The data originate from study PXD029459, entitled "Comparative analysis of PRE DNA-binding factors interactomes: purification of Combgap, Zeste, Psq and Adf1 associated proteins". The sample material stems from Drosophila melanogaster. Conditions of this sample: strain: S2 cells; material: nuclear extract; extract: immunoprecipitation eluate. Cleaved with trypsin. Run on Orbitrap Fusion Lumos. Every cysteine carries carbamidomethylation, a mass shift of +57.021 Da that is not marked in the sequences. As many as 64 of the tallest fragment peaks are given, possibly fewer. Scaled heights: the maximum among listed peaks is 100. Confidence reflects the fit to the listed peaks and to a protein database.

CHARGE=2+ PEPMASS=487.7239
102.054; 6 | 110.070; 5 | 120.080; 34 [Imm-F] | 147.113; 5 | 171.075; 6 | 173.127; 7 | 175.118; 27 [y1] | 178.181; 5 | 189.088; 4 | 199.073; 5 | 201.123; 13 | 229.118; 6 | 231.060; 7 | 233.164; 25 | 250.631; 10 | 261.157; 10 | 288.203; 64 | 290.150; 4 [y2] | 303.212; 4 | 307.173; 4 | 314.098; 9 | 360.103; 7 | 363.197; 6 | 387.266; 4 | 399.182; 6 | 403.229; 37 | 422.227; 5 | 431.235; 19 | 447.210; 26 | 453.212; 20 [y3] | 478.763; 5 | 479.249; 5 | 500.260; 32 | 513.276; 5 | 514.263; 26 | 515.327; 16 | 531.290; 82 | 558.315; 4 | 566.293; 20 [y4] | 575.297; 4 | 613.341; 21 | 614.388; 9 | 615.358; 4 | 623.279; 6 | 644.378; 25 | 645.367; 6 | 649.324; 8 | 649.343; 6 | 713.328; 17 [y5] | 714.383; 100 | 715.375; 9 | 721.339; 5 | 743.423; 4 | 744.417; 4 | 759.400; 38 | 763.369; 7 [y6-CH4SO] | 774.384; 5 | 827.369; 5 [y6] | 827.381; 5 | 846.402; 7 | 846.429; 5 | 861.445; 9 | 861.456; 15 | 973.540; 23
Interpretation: FNM[+15.9949]LYDR
P(correct): 0.90
Formula: C43H63N11O13S
Theoretical neutral mass: 973.4328 Da
Mass error: +0.5 ppm
Intensity explained: 14%
Source protein: COP9 signalosome complex subunit 6 (CSN6, Q9VCY3)
Position in protein: 323-329
Observed mass: 973.433 Da
Order not fixed by the main ion series: none
Likely co-fragmented peptide: ESDLQDLR [z=2] - y2 288.203, y3 403.229, y4 531.290, y6 759.400, y7 846.429